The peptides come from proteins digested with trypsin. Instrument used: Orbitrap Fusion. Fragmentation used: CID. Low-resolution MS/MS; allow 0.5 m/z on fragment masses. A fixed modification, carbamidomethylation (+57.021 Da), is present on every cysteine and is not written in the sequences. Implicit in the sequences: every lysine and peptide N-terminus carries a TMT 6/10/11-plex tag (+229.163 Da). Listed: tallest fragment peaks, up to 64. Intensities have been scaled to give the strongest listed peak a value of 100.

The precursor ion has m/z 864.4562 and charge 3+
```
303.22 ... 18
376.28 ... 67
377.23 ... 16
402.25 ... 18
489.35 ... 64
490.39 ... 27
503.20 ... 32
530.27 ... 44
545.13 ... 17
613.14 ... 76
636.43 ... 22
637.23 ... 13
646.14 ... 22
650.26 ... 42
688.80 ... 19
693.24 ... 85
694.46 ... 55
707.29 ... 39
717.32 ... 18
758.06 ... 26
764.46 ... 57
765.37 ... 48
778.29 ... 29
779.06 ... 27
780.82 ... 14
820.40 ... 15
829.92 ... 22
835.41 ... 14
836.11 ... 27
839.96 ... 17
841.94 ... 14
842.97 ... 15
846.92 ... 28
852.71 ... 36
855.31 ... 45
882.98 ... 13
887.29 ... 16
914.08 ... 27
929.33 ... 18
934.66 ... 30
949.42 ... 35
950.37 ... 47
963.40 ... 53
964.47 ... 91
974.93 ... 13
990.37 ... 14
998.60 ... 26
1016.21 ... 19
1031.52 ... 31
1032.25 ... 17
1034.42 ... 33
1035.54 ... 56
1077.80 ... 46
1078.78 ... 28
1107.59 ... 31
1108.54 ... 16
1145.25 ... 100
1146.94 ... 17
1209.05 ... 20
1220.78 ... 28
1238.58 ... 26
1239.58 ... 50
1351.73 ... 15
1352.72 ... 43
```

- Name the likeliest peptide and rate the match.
  AEYGGLSTVIQDLQDEIQVQR
Confidence: 99%
Other contenders: none

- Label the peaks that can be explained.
  1145.25	b19^2+
530.27	y4
650.26	b4
707.29	b5
852.71	b14^2+
1107.59	b9
1031.52	b17^2+
1220.78	b10
1209.05	b20^2+
402.25	y3
303.22	y2
1108.54	b9 isotope
887.29	y7
842.97	y14^2+
820.40	b6
990.37	b8-H2O
974.93	b16^2+

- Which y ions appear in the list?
  y2, y3, y4, y7 and y14.

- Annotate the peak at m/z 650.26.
  The ion observed at m/z 650.26 is b4. It represents the first 4 residues (AEYG), charge 1+.

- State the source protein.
  Flagella associated protein (PAPYR_3879, A0ABQ8ULT4), residues 371 to 391.